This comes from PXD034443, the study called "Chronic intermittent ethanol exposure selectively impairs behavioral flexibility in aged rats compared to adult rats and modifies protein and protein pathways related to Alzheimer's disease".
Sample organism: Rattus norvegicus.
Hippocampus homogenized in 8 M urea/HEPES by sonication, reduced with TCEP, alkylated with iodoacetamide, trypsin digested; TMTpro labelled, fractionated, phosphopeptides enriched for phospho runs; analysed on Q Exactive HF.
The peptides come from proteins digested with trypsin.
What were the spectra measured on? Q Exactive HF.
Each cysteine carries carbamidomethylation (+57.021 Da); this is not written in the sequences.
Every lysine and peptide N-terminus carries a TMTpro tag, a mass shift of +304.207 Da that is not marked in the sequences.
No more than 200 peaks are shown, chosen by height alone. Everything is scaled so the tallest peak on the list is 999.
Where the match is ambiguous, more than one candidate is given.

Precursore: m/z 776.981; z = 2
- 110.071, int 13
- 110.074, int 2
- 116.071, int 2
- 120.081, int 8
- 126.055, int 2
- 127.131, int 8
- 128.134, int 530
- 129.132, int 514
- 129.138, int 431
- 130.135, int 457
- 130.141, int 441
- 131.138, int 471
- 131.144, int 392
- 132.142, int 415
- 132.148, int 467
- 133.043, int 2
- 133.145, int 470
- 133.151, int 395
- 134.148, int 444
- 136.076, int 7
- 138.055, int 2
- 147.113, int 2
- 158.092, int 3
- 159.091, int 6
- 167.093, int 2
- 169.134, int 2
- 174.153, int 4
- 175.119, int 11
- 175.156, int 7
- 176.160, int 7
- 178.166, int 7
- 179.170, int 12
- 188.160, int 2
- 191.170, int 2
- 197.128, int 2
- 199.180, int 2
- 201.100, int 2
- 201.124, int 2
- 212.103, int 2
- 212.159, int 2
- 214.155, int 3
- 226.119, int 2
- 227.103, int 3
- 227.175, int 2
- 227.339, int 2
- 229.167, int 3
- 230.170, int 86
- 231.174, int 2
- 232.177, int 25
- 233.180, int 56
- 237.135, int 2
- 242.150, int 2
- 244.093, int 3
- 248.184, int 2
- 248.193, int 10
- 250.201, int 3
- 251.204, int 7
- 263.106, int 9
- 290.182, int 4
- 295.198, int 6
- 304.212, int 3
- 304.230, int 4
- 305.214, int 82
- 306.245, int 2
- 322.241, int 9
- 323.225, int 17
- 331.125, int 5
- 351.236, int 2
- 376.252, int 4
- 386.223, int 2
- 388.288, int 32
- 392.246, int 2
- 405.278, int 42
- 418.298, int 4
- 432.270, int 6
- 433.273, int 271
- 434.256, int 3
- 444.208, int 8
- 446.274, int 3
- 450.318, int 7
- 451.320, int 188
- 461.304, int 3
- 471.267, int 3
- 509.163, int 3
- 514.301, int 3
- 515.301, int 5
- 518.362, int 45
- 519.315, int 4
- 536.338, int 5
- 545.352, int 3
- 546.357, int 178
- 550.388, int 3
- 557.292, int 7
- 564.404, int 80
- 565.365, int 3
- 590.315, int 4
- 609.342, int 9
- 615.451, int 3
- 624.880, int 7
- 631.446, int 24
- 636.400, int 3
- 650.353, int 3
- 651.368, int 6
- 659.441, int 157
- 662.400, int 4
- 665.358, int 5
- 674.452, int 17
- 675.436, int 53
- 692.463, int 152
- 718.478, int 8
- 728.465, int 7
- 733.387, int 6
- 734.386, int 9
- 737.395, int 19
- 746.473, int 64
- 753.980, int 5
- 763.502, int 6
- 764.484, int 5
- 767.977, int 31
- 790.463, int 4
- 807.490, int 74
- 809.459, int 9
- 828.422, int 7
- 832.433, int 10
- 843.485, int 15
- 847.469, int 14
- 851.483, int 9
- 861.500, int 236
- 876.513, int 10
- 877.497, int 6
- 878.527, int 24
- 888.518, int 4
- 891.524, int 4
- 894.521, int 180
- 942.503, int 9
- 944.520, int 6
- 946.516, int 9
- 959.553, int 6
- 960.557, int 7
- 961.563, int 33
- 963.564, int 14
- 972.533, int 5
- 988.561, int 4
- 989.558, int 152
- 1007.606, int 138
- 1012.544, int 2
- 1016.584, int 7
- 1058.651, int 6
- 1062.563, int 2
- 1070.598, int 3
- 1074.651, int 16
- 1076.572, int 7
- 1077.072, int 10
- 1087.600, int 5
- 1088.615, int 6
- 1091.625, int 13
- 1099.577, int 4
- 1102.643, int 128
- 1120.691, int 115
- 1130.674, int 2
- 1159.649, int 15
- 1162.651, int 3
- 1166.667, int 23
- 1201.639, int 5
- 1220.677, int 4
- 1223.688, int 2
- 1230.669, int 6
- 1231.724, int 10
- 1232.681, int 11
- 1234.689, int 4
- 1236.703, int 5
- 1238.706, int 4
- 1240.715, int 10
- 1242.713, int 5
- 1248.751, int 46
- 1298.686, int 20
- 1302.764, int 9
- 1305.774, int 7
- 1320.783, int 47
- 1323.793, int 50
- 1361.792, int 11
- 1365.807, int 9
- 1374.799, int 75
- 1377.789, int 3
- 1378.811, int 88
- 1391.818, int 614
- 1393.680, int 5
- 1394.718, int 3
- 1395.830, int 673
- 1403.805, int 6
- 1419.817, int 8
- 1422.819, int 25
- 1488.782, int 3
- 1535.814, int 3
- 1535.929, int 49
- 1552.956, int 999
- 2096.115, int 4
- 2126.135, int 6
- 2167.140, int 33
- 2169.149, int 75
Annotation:
mz,ion
451.320,y1
564.404,y2
692.463,y3
807.490,y4
894.521,y5
1007.606,y6
1120.691,y7
433.273,b1
546.357,b2
659.441,b3
746.473,b4
861.500,b5
989.558,b6
1102.643,b7
674.452,y3-H2O
675.436,y3-NH3
790.463,y4-NH3
876.513,y5-H2O
877.497,y5-NH3
728.465,b4-H2O
843.485,b5-H2O
972.533,b6-NH3
405.278,a1
518.362,a2
631.446,a3
718.478,a4
961.563,a6
1074.651,a7
767.977,precursor-H2O^2+
1552.956,precursor
199.180,int(IL-CO)
201.124,int(LS)
214.155,int(QL-CO)
227.175,int(IL)
242.150,int(QL)
244.093,int(DQ)
331.125,int(SDQ)
444.208,int(LSDQ)
305.214,cleaved tag
127.131,reporter
128.134,reporter
129.132,reporter
129.138,reporter
130.135,reporter
130.141,reporter
131.138,reporter
131.144,reporter
132.142,reporter
132.148,reporter
133.145,reporter
133.151,reporter
134.148,reporter
ID: QILSDQLK
Probability correct: 0.99
PTMs: only the fixed ones
Explained intensity: 77%
Bond coverage: 7 of 7
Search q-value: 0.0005
Taxon: Rattus norvegicus
Residues the ladder does not order: none